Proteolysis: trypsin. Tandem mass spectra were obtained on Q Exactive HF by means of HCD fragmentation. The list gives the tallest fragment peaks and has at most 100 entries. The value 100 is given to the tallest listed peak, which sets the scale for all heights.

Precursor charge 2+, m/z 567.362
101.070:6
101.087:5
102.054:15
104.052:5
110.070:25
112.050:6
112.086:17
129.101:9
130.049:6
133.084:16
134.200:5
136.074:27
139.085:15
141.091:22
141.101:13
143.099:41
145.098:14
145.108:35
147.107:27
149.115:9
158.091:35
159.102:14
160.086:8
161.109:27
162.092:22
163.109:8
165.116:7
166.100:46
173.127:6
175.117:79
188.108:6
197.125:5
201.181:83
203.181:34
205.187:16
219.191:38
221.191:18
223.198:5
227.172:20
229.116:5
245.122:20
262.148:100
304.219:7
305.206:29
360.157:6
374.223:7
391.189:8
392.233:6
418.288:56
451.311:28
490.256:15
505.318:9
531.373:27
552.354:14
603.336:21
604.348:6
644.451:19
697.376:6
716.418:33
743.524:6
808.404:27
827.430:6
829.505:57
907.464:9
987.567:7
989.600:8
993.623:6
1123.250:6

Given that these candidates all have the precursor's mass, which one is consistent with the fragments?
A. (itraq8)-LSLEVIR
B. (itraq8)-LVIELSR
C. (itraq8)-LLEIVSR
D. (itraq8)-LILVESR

Choice D ((itraq8)-LILVESR). Per candidate, the matched b and y ions number 2 for A, 3 for B, 5 for C and 8 for D.

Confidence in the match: 99%
Labelled peaks:
  262.148 y2
  175.117 y1
  418.288 b1
  158.091 y1-NH3
  716.418 y6
  305.206 intact tag
  531.373 b2
  603.336 y5
  245.122 y2-NH3
  644.451 b3
  112.086 imm R-NH3
  102.054 imm E
  490.256 y4
  391.189 y3
  743.524 b4